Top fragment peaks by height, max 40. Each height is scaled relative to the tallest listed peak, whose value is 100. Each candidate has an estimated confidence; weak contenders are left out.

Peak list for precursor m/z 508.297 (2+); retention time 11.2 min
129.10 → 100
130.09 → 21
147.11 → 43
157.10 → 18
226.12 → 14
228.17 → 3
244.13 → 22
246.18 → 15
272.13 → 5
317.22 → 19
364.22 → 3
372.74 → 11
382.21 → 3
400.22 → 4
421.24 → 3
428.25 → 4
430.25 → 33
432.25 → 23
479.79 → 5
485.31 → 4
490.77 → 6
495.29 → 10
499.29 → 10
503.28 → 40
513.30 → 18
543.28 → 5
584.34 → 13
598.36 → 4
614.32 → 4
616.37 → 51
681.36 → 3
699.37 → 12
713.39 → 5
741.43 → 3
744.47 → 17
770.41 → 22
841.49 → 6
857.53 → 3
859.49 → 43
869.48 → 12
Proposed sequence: GVDKLAN(deam)AVK
Est. probability: 0.99
Modifications: deamidation on N7
Chemical formula: C44H78N12O15
Calculated monoisotopic mass: 1014.5710 Da
Matched intensity: 92%
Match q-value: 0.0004
Organism: Nitratidesulfovibrio vulgaris
Neutral mass: 1014.579 Da
Stretches of unproven order: none
Explained peaks:
mz,ion
129.10,a2
130.09,y1-NH3
147.11,y1
157.10,b2
228.17,y2-H2O
244.13,a3
246.18,y2
272.13,b3
317.22,y3
364.22,y7-NH3++
372.74,y7++
382.21,b4-H2O
400.22,b4
421.24,y8-H2O++
428.25,internal-DKLA
430.25,y8++
432.25,y4
479.79,y9++
485.31,a5
495.29,b5-H2O
499.29,prec-H2O++
503.28,y5
513.30,b5
584.34,b6
616.37,y6
681.36,b7-H2O
699.37,b7
744.47,y7
770.41,b8
859.49,y8
869.48,b9

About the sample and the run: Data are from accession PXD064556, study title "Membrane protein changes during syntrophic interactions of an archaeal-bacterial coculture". The study's record names Nitratidesulfovibrio vulgaris str. Hildenborough and Methanococcus maripaludis S2. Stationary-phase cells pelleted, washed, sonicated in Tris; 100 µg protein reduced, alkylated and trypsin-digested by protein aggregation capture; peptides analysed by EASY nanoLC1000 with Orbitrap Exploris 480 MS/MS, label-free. Conditions of this sample: material: whole cells; medium: CCMA medium, anaerobic, 37 °C; time: stationary phase. The proteins underwent trypsin digestion. Peptides were fragmented with HCD and the spectra were recorded on Orbitrap Exploris 480.